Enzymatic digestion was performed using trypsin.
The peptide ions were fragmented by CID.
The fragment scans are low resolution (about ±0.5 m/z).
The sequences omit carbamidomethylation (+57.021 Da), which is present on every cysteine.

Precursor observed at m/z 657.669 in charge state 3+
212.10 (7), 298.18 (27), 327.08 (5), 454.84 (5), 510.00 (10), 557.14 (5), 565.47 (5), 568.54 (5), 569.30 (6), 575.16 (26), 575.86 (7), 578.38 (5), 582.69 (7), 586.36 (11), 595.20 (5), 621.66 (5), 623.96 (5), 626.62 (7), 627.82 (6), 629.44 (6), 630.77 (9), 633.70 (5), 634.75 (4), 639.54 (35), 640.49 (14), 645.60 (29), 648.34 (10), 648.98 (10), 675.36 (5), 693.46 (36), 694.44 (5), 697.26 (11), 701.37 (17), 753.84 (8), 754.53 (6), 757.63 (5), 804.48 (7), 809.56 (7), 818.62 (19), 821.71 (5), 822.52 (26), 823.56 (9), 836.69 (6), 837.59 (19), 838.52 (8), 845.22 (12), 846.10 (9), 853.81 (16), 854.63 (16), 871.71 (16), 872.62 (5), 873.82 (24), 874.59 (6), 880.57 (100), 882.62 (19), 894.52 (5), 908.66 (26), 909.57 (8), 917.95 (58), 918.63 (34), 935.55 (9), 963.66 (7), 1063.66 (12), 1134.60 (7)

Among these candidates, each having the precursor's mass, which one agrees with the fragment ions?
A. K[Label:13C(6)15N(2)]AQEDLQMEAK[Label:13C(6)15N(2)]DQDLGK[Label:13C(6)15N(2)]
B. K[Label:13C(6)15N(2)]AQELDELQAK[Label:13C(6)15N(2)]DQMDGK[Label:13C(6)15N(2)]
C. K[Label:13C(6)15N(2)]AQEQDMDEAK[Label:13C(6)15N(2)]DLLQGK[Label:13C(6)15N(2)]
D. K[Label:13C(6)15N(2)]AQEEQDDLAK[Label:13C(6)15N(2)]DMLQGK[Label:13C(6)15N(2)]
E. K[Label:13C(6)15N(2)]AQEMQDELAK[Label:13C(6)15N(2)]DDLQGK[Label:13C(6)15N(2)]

Best fit: B
b and y ions matched to peaks: 14 for A, 22 for B, 8 for C, 12 for D and 10 for E.

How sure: 0.99
Interpreted peaks:
212.10 → y2
586.36 → y5
701.37 → y6
837.59 → y7
908.66 → y8
454.84 → y8++
639.54 → y11++
697.26 → y12++
753.84 → y13++
818.62 → y14++
882.62 → y15++
917.95 → y16++
578.38 → b5
822.52 → b7
935.55 → b8
1063.66 → b9
1134.60 → b10
757.63 → b13++
880.57 → b15++
569.30 → y5-NH3
510.00 → y9-H2O++
809.56 → y14-H2O++
675.36 → b6-H2O
804.48 → b7-H2O
871.71 → b15-H2O++
693.46 → b6 or b12++
823.56 → b7 M+1
838.52 → y7 M+1
909.57 → y8 M+1